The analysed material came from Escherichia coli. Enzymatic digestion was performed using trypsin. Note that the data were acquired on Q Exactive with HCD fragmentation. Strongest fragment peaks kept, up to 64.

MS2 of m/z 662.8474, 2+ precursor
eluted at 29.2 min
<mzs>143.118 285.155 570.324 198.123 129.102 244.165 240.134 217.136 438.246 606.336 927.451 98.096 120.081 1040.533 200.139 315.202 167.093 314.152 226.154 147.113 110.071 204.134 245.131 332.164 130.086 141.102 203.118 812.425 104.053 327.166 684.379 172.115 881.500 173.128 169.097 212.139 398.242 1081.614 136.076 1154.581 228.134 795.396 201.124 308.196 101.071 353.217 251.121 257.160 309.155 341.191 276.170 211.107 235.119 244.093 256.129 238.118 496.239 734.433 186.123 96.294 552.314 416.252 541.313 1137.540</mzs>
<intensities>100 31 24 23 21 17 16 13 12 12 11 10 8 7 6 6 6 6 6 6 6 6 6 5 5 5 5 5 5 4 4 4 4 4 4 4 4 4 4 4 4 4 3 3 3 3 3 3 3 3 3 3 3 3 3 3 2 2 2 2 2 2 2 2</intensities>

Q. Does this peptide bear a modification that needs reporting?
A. Yes; carbamidomethylation on the N-terminus.

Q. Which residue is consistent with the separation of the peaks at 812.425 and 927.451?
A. The spacing comes out at 115.026. That corresponds to aspartate (D), residue mass 115.027.

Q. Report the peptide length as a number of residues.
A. 12 residues.

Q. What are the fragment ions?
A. imm. Q at 101.071, y1-H2O at 129.102, y1-NH3 at 130.086, int(AP-CO) at 141.102, a1 at 143.118, y1 at 147.113, int(AP) at 169.097, int(NI-CO) at 200.139, y2-H2O at 226.154, int(NI) at 228.134, int(PGT-H2O) at 238.118, int(DQ) at 244.093, y2 at 244.165, int(PGT) at 256.129, a2 at 257.160, b2 at 285.155, y3 at 315.202, int(PGTA) at 327.166, b3 at 398.242, y4 at 416.252, b4-NH3 at 496.239, y6-H2O at 552.314, y6 at 570.324, y8-NH3 at 795.396, y8 at 812.425, y9 at 927.451, y10 at 1040.533, y11 at 1154.581

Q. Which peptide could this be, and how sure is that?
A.
1. [Carbamidomethyl]-LNIDQNPGTAPK [85%]
2. something unlisted [15%]

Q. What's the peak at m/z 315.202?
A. That peak, m/z 315.202, is y3: the last 3 residues (APK), charge 1+.

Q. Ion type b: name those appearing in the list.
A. b2 and b3.

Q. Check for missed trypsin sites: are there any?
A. No missed sites.